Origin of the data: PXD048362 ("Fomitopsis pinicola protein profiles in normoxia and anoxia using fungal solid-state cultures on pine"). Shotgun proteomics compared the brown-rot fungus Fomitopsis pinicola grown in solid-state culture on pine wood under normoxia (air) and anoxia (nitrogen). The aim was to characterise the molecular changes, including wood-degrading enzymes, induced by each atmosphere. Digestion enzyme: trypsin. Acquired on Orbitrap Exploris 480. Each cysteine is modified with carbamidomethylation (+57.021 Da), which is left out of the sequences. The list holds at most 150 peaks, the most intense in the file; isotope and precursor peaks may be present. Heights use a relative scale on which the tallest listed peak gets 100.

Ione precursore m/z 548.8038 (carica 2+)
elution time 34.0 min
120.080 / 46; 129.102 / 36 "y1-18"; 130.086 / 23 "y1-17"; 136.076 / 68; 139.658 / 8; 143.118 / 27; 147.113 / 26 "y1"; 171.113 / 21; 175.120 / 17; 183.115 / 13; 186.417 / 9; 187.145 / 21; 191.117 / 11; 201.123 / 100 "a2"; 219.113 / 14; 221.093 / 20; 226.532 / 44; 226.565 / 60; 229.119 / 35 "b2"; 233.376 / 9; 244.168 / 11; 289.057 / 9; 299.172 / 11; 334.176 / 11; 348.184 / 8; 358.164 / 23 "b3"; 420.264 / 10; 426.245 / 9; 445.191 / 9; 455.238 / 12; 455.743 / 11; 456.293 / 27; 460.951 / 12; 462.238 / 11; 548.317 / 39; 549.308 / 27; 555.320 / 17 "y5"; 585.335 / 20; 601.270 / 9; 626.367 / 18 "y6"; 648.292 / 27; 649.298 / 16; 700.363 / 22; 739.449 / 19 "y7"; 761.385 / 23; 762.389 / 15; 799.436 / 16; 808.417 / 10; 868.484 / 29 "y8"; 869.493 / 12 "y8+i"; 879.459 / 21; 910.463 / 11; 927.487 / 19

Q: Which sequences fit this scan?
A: {"DLELAHSAIK": "confident"}
Probable co-eluting peptide: AVQVDEPALR (2+), giving 171.113: b2; 175.120: y1; 299.172: b3; 456.293: y4; 585.335: y5; 700.363: y6; 799.436: y7; 927.487: y8